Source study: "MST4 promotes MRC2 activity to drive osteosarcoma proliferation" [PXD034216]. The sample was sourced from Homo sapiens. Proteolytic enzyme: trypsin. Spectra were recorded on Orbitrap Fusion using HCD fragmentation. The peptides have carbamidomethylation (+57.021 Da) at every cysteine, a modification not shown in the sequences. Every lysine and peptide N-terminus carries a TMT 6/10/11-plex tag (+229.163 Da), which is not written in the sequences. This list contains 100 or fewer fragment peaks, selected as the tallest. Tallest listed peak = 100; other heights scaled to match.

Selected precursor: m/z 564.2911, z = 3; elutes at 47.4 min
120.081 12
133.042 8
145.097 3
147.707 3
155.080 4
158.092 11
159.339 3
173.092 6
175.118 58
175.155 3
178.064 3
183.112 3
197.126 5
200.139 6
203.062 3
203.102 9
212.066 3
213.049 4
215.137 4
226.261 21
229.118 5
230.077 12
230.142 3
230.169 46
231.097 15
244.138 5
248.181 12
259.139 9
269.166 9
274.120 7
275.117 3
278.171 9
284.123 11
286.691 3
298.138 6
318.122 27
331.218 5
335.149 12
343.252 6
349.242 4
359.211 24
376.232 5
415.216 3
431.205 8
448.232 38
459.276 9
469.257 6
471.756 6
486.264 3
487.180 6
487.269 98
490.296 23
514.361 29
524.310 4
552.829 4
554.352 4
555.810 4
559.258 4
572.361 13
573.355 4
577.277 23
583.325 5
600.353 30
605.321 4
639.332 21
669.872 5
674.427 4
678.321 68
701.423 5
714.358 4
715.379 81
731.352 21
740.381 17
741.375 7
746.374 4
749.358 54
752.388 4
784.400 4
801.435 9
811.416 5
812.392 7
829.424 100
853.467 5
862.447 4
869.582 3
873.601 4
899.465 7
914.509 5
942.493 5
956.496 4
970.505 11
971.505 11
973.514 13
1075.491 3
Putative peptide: EQIDNLATELCR (99%)
Mods: only the fixed ones | Bonds covered: 11 of 11 | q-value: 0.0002 | Organism: Homo sapiens | Neutral mass: 1689.851 Da | Stretches of unproven order: none
Annotation: 175.118: y1, 335.149: y2, 448.232: y3, 577.277: y4, 678.321: y5, 749.358: y6, 862.447: y7, 359.211: b1, 487.269: b2, 600.353: b3, 715.379: b4, 829.424: b5, 158.092: y1-17, 318.122: y2-17, 431.205: y3-17, 559.258: y4-18, 731.352: y6-18, 469.257: b2-18, 583.325: b3-17, 811.416: b5-18, 812.392: b5-17, 331.218: a1, 459.276: a2, 572.361: a3, 145.097: int AT-28, 155.080: int AT-18, 173.092: int AT, 203.102: int TE-28, 229.118: int ID, 230.077: int DN, 231.097: int TE, 274.120: int LC, 415.216: int LATE, 133.042: immonium C(cam), 230.169: intact tag